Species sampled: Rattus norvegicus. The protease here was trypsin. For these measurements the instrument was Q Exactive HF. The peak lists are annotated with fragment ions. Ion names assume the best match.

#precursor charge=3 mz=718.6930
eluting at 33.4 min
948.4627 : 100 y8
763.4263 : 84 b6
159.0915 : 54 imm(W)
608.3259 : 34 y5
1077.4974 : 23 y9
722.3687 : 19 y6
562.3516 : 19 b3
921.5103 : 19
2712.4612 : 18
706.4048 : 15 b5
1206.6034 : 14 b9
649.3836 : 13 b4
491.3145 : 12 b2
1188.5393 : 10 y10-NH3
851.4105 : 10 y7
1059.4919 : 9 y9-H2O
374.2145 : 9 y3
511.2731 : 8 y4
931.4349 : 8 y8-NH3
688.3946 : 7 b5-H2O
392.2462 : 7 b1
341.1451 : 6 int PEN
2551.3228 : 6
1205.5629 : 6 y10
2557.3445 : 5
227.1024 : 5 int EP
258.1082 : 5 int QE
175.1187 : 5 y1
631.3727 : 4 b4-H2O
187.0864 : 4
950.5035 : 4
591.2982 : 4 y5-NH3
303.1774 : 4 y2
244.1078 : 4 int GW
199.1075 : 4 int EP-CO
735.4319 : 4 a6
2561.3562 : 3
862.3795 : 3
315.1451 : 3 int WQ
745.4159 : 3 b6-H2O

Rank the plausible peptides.
(+304.21)-SVASGGWQEPENPHAQR - 0.99